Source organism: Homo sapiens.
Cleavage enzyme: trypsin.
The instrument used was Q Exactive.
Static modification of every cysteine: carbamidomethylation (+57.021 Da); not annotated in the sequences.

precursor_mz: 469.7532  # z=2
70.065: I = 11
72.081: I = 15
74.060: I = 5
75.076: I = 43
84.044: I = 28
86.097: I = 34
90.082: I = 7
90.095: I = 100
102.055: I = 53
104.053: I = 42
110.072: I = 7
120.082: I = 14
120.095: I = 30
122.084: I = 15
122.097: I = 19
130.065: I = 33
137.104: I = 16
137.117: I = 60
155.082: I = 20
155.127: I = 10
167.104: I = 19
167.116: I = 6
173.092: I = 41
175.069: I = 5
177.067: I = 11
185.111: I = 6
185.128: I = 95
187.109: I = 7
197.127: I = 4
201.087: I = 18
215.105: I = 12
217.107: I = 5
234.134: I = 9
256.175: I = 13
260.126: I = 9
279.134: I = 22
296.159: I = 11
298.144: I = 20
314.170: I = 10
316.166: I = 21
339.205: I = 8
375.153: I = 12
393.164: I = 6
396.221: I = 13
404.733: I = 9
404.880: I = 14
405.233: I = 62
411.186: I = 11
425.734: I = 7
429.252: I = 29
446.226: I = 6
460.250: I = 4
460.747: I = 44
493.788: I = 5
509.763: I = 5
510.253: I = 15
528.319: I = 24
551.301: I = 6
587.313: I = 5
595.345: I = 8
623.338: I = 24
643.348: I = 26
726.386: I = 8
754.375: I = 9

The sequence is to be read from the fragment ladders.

A neutral mass of 937.492 Da follows from the precursor at m/z 469.7532 with charge 2+.

y ladder as read from the C-terminus, with water plus a proton (19.018) as the base:
y1 185.128: +166.110 = R(+10.01)
y2 316.166: +131.038 = M
y3 429.252: +113.086 = L/I
y4 528.319: +99.067 = V
y5 643.348: +115.029 = D
MH+ exceeds the last y ion by 295.15, corresponding to an unread stretch

b series, reading in from the N-terminus, initial value a proton (1.007):
b ion 296.159: +295.152 = an unread stretch
b ion 411.186: +115.027 = D
b ion 510.253: +99.067 = V
b ion 623.338: +113.085 = L/I
b ion 754.375: +131.037 = M
Beyond the last b ion, up to the whole peptide (MH+, less water): 166.11 = R(+10.01)

Partial sequence: <gap 295.152>DVLMR[Label:13C(6)15N(4)]. L = Leu or Ile.

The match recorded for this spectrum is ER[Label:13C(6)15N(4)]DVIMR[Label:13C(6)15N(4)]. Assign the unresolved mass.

295.152 = ER[Label:13C(6)15N(4)] (calculated 295.152)
Total: 937.492 Da calculated, 937.492 Da from the precursor.

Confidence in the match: secure
Ion assignments: V immonium (72.081) | E-H2O immonium (84.044) | L/I immonium (86.097) | a_1 (102.055) | M immonium (104.053) | y_1-H2O (167.116) | y_1 (185.128) | b_2-NH3 (279.134) | b_2 (296.159) | y_2 (316.166) | y_6^2 (405.233) | b_3 (411.186) | y_3 (429.252) | p-H2O^2 (460.747) | b_4 (510.253) | y_4 (528.319) | a_5 (595.345) | b_5 (623.338) | y_5 (643.348) | a_6 (726.386) | b_6 (754.375)